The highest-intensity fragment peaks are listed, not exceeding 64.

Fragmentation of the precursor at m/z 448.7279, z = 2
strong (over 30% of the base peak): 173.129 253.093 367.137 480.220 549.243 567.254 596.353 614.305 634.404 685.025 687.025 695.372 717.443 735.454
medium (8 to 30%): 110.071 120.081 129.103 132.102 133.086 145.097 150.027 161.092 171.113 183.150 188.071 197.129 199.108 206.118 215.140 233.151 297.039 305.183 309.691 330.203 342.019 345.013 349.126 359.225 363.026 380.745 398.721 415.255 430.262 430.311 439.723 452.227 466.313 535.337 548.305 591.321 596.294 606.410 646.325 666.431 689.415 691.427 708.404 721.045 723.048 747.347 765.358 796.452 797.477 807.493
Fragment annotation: {"549.243": "b(5)-18", "480.220": "b(4)", "567.254": "b(5)", "253.093": "b(2)", "367.137": "b(3)", "132.102": "y(1)", "439.723": "precursor-18^2", "330.203": "y(3)", "765.358": "b(7)", "747.347": "b(7)-18", "233.151": "y(2)", "215.140": "y(2)-18", "452.227": "a(4)", "110.071": "Imm-H", "349.126": "b(3)-18"}
Best hit: DHNISPTI
Reliability: 99%
Molecular formula: C38H61N11O14 | Intensity explained: 26% | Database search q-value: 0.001 | From protein: Ras-related protein Rab-31 (RAB31, Q13636) | Location: 32-39 | Taxon: Homo sapiens

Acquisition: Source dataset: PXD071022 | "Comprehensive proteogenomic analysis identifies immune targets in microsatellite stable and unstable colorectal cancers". Species sampled: Homo sapiens. Recorded for this sample: material: primary tumor tissue (colon); clinical group: colorectal adenocarcinoma; extract: HLA class I peptides (W6/32 immunoprecipitation). Note that the peptides were measured with no protease digestion. The mass spectrometer used for acquisition was Orbitrap Ascend.